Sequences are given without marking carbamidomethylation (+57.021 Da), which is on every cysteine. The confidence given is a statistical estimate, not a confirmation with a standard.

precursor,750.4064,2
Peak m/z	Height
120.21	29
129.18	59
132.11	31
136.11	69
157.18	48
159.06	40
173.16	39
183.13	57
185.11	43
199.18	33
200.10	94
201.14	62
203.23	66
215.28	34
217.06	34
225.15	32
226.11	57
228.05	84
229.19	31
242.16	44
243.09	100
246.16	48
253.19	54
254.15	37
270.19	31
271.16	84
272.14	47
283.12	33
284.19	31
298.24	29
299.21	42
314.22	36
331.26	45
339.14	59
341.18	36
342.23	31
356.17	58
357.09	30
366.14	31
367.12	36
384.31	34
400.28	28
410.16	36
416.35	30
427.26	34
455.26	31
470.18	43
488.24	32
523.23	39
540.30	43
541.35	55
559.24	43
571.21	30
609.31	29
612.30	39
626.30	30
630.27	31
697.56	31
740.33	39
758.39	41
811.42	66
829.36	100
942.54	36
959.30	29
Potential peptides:
#1 TGSLEAAQALQNLAL | 0.99
Modified residues: none | Calculated monoisotopic mass: 1498.7991 Da | Explained intensity: 22% | Protein: Proteasome activator complex subunit 4 (PSME4, Q14997) | Residues: 412-426 | Specificity: one end was not made by the enzyme
Identified fragments: 829.36 is b9, 203.23 is y2, 246.16 is b3, 185.11 is y2-H2O, 559.24 is b6, 540.30 is y5-H2O, 758.39 is b8, 159.06 is b2, 341.18 is b4-H2O, 942.54 is b10, 488.24 is b5, 630.27 is b7, 132.11 is y1, 298.24 is y3-H2O

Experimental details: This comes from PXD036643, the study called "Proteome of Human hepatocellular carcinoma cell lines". Origin (species): Homo sapiens. Proteomic profiling of nine commonly used hepatocellular carcinoma cell lines, with each cell line's digest fractionated by high-pH reversed-phase chromatography into six fractions and analysed by data-dependent LC-MS/MS. The aim is a proteome overview of the cell lines and a spectral library for DIA quantification. The runs here are the six fractions of one replicate of the HCCLM3 cell line. Sample conditions: run type: fraction series; strain: HCCLM3; material: cultured cells; health: hepatocellular carcinoma; medium: DMEM with 10% fetal bovine serum; extract: whole-cell lysate tryptic peptides, high-pH reversed-phase fractionated; fraction: 5. Proteolytic enzyme: trypsin. Instrument: Q Exactive HF; fragmentation: HCD. Expect fragment mass errors of up to 0.5 m/z.